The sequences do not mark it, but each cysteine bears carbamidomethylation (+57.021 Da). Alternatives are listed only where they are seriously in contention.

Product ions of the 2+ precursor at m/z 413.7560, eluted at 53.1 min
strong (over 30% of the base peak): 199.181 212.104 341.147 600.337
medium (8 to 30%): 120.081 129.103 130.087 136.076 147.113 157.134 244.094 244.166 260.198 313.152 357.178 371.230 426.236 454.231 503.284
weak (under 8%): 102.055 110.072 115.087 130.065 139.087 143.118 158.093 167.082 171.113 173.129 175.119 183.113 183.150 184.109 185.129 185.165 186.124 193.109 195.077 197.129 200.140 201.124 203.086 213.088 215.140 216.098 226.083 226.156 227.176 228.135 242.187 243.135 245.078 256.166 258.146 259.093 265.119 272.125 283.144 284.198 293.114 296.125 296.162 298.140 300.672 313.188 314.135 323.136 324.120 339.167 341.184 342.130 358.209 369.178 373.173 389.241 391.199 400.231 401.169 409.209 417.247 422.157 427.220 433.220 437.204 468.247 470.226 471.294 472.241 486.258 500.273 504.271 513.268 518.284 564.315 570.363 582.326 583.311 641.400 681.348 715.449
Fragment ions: {"102.055": "E immonium", "129.103": "y1-H2O", "130.087": "y1-NH3", "147.113": "y1", "199.181": "a2", "227.176": "b2", "242.187": "y2-H2O", "260.198": "y2", "300.672": "y5++", "323.136": "int PNE-H2O", "339.167": "int NEI-H2O", "341.147": "int PNE", "357.178": "int NEI", "371.230": "y3-H2O", "389.241": "y3", "454.231": "int IPNE", "486.258": "y4-NH3", "503.284": "y4", "582.326": "y5-H2O", "583.311": "y5-NH3", "600.337": "y5"}
Peptide matches: {"LIPNEIK": "95%"}
Mods: none | Theoretical neutral mass: 825.4960 Da | Mass error: +1.7 ppm | Cleavages seen: 5 of 6 | Species: Fusobacterium nucleatum | Observed mass: 825.497 Da

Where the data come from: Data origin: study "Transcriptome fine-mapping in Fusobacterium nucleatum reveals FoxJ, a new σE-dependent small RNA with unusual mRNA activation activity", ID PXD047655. The biological material was derived from Fusobacterium nucleatum subsp. nucleatum ATCC 23726. Experimental condition: strain: ATCC 23726; material: cells; genome: NZ_CP028109.1. The sample was digested using trypsin. Recorded with HCD fragmentation (instrument: Orbitrap Fusion).